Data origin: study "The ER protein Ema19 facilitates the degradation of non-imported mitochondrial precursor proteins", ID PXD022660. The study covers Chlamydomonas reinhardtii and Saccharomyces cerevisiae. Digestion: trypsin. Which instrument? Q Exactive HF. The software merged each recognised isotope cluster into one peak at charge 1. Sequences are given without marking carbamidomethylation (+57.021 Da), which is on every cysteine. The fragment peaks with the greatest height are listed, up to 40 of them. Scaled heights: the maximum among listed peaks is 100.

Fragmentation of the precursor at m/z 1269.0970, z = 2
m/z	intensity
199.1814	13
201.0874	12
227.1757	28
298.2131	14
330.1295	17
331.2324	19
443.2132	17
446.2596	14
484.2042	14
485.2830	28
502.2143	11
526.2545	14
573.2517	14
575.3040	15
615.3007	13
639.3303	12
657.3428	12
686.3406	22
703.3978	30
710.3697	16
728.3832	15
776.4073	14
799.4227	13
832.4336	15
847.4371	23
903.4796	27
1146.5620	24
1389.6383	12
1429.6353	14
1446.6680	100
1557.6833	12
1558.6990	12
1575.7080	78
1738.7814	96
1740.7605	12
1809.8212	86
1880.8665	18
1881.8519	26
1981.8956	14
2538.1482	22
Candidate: ILAEETAAYEGNENEAEKEDALK, 0.99
Molecular formula: C107H169N27O44
Calculated monoisotopic mass: 2536.1817 Da
Precursor error: -0.9 ppm
Protein match: 1,3-beta-glucan synthase component FKS1 (FKS1, P38631)
Neutral mass: 2536.179 Da
Order taken from the database: N12-E13, N14-E15, A21-K23
Assignments: 199.18 = a2, 201.09 = int AE, 227.18 = b2, 298.21 = b3, 330.13 = int AEE, 331.23 = y3, 443.21 = int LAEE, 446.26 = y4, 502.21 = int EKED, 575.30 = y5, 639.33 = b6-H2O, 657.34 = b6, 703.40 = y6, 710.37 = b7-H2O, 728.38 = b7, 799.42 = b8, 832.43 = y7, 903.48 = y8, 1146.56 = y10, 1389.64 = y12, 1429.64 = y13-NH3, 1446.67 = y13, 1557.68 = y14-H2O, 1558.70 = y14-NH3, 1575.71 = y14, 1738.78 = y15, 1809.82 = y16, 1880.87 = y17, 1981.90 = y18